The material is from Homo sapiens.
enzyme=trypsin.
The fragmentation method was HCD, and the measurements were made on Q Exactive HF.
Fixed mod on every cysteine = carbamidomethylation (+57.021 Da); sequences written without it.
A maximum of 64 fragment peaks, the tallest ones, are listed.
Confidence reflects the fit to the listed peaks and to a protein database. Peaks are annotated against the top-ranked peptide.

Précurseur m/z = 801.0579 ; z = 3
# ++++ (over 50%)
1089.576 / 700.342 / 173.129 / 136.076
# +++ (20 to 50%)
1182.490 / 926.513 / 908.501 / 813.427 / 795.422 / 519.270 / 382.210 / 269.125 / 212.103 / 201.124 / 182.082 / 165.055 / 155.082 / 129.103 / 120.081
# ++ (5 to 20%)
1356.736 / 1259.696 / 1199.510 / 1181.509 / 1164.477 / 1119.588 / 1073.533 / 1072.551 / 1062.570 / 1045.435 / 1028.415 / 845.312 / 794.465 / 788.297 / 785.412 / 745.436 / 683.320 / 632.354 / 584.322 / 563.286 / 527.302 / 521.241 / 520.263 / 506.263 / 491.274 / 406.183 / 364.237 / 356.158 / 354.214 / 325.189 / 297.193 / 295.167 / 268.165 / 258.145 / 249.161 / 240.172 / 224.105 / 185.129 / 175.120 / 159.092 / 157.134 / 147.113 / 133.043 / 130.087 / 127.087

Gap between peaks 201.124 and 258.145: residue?
The observed gap, 57.021, agrees with the residue mass of glycine (G), 57.021.

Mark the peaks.
182.082 y1 | 295.167 y2 | 506.263 y4 | 563.286 y5 | 700.342 y6 | 813.427 y7 | 926.513 y8 | 1089.576 y9 | 1356.736 y12 | 201.124 b2 | 258.145 b3 | 1045.435 b11 | 1199.510 b13 | 683.320 y6-NH3 | 1072.551 y9-NH3 | 1028.415 b11-NH3 | 1181.509 b13-H2O | 1182.490 b13-NH3 | 173.129 a2 | 127.087 internal GP-CO | 155.082 internal GP | 212.103 internal PN | 268.165 internal LGP | 269.125 internal GPN | 325.189 internal PNL | 356.158 internal GPNS | 364.237 internal LIH | 382.210 internal LGPN | 406.183 internal HGPN | 527.302 internal YLIH | 133.043 imm C(cam) | 136.076 imm Y

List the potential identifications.
SLGPNSCSANGPGLYLIHGPNLY (prob. 99%)

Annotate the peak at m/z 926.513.
The annotation at m/z 926.513 is y8, which stands for the last 8 residues (LIHGPNLY), charge 1+.